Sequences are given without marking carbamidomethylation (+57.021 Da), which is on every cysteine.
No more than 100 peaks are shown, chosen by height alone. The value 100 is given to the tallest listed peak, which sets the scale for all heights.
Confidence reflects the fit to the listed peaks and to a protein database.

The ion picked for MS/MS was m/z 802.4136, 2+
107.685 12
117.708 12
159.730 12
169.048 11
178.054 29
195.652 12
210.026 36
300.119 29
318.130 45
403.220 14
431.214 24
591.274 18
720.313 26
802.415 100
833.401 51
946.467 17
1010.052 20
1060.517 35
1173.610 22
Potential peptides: {"TTDILNIIEDQNSK": "99%"}
PTMs: none | Formula: C67H114N18O27 | Mass error: +1.6 ppm | Cleavages seen: 6 of 13 | Precursor neutral mass: 1602.813 Da | Order not fixed by the main ion series: T1-D3, N6-I7, D10-K14
Fragment annotation: 802.415: precursor^2+, 833.401: y7, 318.130: b3, 1060.517: y9, 300.119: b3-H2O, 720.313: y6, 431.214: b4, 1173.610: y10, 591.274: y5, 403.220: a4

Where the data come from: Peptides were generated by digestion with trypsin. Acquired on Q Exactive with HCD.